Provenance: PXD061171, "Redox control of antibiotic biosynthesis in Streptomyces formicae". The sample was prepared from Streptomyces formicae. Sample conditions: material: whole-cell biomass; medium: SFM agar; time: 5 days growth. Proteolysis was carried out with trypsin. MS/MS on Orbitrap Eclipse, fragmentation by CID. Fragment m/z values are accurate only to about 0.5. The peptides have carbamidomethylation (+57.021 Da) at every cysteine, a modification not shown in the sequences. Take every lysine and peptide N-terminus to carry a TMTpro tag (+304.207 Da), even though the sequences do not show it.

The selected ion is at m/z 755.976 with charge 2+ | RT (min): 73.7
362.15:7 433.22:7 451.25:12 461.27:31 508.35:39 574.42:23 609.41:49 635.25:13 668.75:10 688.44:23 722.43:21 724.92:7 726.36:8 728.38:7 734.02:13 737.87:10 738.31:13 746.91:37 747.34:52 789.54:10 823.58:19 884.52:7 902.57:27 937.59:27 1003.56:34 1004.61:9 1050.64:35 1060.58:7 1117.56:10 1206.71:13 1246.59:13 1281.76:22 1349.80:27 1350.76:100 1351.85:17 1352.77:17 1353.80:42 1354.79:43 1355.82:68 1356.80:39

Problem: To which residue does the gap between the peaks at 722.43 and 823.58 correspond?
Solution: The spacing of 101.15 matches threonine (T), whose residue mass is 101.05.

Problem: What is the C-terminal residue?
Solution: Lysine, i.e. K.

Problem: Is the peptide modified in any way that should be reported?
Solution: None.

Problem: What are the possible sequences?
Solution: GVLNTLTGK (0.99)

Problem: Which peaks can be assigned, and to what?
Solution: 747.34 [precursor-H2O(2+)] | 609.41 [y(3)] | 508.35 [y(2)] | 1050.64 [y(7)] | 1003.56 [b(7)] | 461.27 [b(2)] | 902.57 [b(6)] | 937.59 [y(6)] | 688.44 [b(4)] | 574.42 [b(3)] | 722.43 [y(4)] | 823.58 [y(5)] | 451.25 [y(1)] | 789.54 [b(5)] | 1004.61 [b(7) isotope] | 362.15 [b(1)] | 1060.58 [b(8)] | 884.52 [b(6)-H2O]

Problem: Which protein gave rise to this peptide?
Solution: Multimodular transpeptidase-transglycosylase (KY5_5163, A0A291QEN7), residues 132 to 140.

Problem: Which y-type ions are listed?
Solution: y1, y2, y3, y4, y5, y6 and y7.

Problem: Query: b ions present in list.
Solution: b1, b2, b3, b4, b5, b6, b7 and b8.

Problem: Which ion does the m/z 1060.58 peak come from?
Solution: The signal at m/z 1060.58 corresponds to b(8), namely the first 8 residues (GVLNTLTG), charge 1+.